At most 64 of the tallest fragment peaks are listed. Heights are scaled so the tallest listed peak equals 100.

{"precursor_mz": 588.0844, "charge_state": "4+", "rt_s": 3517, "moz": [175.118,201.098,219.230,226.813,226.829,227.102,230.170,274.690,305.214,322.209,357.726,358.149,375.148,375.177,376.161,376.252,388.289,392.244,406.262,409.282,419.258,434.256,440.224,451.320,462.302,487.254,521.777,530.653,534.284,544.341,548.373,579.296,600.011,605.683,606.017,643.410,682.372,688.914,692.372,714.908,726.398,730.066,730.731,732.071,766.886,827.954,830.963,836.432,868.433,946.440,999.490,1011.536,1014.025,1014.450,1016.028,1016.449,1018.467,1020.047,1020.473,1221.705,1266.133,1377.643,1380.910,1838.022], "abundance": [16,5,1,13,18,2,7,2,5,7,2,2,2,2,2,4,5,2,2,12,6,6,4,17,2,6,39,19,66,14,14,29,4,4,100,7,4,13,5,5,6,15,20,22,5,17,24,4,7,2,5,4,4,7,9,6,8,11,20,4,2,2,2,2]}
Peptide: (+304.21)-NDPEGRPTVFDRLPK(+304.21) 99%
Modified residues: a TMTpro tag on the N-terminus and a TMTpro tag on K15
Molecular formula: C92[13C]14H171N25[15N]4O30
Theoretical neutral mass: 2348.3098 Da
Precursor error: -0.5 ppm
Bond coverage: 7 of 14
Neutral mass: 2348.308 Da
Residues the ladder does not order: P3-E4, G5-R6, P7-D11, R12-L13
Fragment assignments: 274.690 y_2++, 305.214 intact tag, 409.282 y_4++, 419.258 b_1, 440.224 int PEGR, 451.320 y_1, 487.254 b_6++, 530.653 y_11+++, 534.284 b_2, 548.373 y_2, 606.017 y_13+++, 688.914 y_9++, 766.886 b_11++

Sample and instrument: Digestion enzyme: trypsin. Analysis was carried out on Orbitrap Fusion Lumos.